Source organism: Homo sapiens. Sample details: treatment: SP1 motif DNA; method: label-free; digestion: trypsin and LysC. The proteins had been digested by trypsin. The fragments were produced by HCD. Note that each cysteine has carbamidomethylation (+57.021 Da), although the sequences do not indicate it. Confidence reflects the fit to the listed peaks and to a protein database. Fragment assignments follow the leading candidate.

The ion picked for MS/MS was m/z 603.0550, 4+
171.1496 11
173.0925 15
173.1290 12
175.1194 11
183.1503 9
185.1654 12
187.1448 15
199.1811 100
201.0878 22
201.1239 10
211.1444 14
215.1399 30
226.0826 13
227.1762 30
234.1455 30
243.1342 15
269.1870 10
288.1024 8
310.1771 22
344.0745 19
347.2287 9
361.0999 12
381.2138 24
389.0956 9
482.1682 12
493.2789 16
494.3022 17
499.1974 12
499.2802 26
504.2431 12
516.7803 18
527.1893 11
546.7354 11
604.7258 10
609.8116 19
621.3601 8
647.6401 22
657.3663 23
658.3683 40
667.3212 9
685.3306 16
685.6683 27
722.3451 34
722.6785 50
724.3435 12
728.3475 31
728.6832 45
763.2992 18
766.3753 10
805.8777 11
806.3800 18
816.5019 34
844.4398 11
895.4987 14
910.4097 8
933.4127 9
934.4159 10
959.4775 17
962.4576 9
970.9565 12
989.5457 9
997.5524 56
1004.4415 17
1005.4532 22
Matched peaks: y(2) = 234.1455, y(3) = 347.2287, y(8) = 895.4987, y(9) 2+ = 516.7803, y(11) 2+ = 609.8116, y(12) 2+ = 667.3212, y(13) 2+ = 724.3435, y(14) 2+ = 805.8777, y(17) 2+ = 970.9565, y(17) 3+ = 647.6401, y(18) 3+ = 685.3306, y(19) 3+ = 728.3475, b(2) = 227.1762, a(2) = 199.1811, y(18) 3+ isotope = 685.6683, y(19) 3+ isotope = 728.6832, y(14) 2+ isotope = 806.3800
Putative peptide: LIELSDKYNN(+0.98)GEHGQYSLLSK (probable)
Molecular formula: C106H165N27O37 | Calculated mass: 2408.1860 Da | Error: +2.0 ppm | From protein: Zinc finger protein 639 (ZNF639, Q9UID6) | Stretches of unproven order: S5-K7, G11-E12, G14-L18, S20-K21